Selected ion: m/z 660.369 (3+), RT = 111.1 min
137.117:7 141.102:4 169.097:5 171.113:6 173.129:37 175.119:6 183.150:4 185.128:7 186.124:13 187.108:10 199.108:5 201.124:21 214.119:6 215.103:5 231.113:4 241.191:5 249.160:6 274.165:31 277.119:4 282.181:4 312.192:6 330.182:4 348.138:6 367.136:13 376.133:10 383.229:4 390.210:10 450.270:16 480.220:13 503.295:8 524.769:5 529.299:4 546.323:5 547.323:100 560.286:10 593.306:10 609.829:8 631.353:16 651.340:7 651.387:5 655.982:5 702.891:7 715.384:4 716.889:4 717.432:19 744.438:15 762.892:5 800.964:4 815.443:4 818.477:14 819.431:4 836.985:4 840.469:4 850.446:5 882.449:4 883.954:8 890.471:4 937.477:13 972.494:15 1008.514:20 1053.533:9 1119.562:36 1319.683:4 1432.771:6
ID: DNHLLGK(+8.01)FDLTGIPPAPR(+10.01)
Match confidence: 99%
Mods: a heavy SILAC label on K7 and a heavy SILAC label on R18
Formula: C77[13C]12H141N19[15N]6O25
Matched intensity: 38%
Cleavages seen: 11 of 17
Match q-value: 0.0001
Neutral mass: 1978.085 Da
Order taken from the database: D1-H3, G6-D9, P15-A16
Interpreted peaks: y5 (547.323), y5^2 (274.165), y7 (717.432), y4 (450.270), y8 (818.477), b3 (367.136), b4 (480.220), b5 (593.306), y1 (185.128), b12-H2O^2 (651.340), b13 (1432.771), b9^2 (524.769), b12 (1319.683), y2 (282.181), b13^2 (716.889)

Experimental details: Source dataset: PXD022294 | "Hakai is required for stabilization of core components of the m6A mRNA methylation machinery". The sample was taken from Drosophila melanogaster. Sample conditions: strain: S2R+; material: cells; silac mix: Hakai knockdown (heavy) vs lacZ control knockdown (light), forward. Enzymatic digestion was performed using trypsin. Instrument and fragmentation method: Q Exactive Plus, HCD.